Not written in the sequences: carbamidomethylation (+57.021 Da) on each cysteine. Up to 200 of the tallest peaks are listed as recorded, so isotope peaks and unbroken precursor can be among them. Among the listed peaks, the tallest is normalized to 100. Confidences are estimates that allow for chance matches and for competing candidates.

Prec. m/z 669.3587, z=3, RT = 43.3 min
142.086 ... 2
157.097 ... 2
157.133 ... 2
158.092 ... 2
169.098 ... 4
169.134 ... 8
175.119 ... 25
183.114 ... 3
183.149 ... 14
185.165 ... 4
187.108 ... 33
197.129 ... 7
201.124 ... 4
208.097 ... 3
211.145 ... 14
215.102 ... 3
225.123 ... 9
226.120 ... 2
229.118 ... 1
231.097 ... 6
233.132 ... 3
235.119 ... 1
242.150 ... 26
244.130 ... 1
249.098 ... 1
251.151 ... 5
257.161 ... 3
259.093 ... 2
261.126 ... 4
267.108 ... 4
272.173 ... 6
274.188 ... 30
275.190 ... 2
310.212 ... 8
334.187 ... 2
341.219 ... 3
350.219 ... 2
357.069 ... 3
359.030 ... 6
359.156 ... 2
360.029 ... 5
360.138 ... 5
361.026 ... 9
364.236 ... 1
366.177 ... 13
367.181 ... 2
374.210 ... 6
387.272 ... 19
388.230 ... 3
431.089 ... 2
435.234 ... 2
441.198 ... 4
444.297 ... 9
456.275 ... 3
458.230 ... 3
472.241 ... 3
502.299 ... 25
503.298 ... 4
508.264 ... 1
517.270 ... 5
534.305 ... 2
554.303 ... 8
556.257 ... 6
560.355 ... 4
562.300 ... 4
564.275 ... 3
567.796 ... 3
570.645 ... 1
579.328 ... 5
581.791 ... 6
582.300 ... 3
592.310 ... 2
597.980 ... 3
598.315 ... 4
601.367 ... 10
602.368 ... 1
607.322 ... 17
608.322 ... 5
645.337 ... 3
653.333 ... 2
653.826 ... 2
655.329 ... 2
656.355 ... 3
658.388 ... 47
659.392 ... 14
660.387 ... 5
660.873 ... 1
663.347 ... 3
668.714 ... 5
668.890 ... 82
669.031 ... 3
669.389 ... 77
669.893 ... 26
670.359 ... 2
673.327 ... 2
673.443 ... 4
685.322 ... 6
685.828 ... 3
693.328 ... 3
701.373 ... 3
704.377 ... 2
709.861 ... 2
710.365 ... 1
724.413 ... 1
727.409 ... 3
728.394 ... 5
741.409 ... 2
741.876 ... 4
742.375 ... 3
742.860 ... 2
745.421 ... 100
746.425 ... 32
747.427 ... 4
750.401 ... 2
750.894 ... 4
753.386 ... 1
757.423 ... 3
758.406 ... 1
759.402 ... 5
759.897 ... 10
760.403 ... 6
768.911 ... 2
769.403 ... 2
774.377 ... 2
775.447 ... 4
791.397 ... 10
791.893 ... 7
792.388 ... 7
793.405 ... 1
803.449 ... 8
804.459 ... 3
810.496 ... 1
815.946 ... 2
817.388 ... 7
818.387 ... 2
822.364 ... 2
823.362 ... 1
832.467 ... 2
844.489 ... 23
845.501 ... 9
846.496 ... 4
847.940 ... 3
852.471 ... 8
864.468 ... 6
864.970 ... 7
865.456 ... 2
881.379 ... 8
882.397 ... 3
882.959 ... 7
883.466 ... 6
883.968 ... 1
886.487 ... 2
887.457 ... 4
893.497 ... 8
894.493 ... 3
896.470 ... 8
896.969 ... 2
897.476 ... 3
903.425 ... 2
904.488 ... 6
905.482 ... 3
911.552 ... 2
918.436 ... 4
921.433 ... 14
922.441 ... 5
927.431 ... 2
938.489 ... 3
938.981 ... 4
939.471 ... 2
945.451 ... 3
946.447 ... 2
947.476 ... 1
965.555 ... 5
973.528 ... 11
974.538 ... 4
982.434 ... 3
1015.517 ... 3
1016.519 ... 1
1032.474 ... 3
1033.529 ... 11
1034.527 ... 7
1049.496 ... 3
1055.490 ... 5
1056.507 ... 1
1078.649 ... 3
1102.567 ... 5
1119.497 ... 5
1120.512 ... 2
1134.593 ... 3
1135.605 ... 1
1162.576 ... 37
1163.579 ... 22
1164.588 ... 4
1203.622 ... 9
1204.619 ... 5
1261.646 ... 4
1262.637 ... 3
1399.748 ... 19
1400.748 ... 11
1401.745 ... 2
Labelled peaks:
175.12  y1
274.19  y2
387.27  y3
502.30  y4
601.37  y5
658.39  y6
745.42  y7
844.49  y8
973.53  y9
1102.57  y10
1203.62  y11
1399.75  y13
768.91  y14(2+)
882.96  y16(2+)
242.15  b2
341.22  b3
607.32  b5
704.38  b6
803.45  b7
904.49  b8
1033.53  b9
517.27  b9(2+)
1162.58  b10
581.79  b10(2+)
1261.65  b11
158.09  y1-NH3
257.16  y2-NH3
727.41  y7-H2O
728.39  y7-NH3
759.90  y14-H2O(2+)
225.12  b2-NH3
886.49  b8-H2O
887.46  b8-NH3
1015.52  b9-H2O
508.26  b9-H2O(2+)
579.33  a5
775.45  a7
663.35  parent-H2O(3+)
157.10  GV internal
169.10  VS-H2O internal
169.13  PV-CO internal
183.11  VT-H2O internal
187.11  VS internal
197.13  PV internal
201.12  VT internal
215.10  VD internal
226.12  VSG-H2O internal
229.12  VE internal
231.10  TE internal
235.12  HP internal
244.13  VSG internal
249.10  EH-H2O internal
259.09  EE internal
267.11  EH internal
334.19  HPV internal
359.16  SGVD internal
360.14  TEE internal
366.18  VEH internal
435.23  HPVT internal
655.33  PVTEEV internal
275.19  y2 13C
367.18  VEH internal 13C
503.30  y4 13C
602.37  y5 13C
608.32  b5 13C
659.39  y6 13C
746.43  y7 13C
747.43  y7 13C2
760.40  y14-H2O(2+) 13C
804.46  b7 13C
883.47  y16(2+) 13C
883.97  y16(2+) 13C2
974.54  y9 13C
1016.52  b9-H2O 13C
1034.53  b9 13C
1163.58  b10 13C
1164.59  b10 13C2
1204.62  y11 13C
1400.75  y13 13C
1401.75  y13 13C2
Peptide call: LQVEHPVTEEVSGVDLVR (99%)
Formula: C87H144N24O30
Share of listed intensity explained: 54%
Cleavages seen: 16 of 17
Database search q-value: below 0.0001
From protein: biotin carboxylase (accC, Q0RRE8)
Location: 292-309
Organism: Frankia alni
Precursor neutral mass: 2005.054 Da
Residues the ladder does not order: L1-Q2

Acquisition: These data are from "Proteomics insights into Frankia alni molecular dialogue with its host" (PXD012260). Organism of origin: Frankia alni ACN14a. Sample details: strain: ACN14a. Digestion of the proteins employed trypsin. Run on Q Exactive.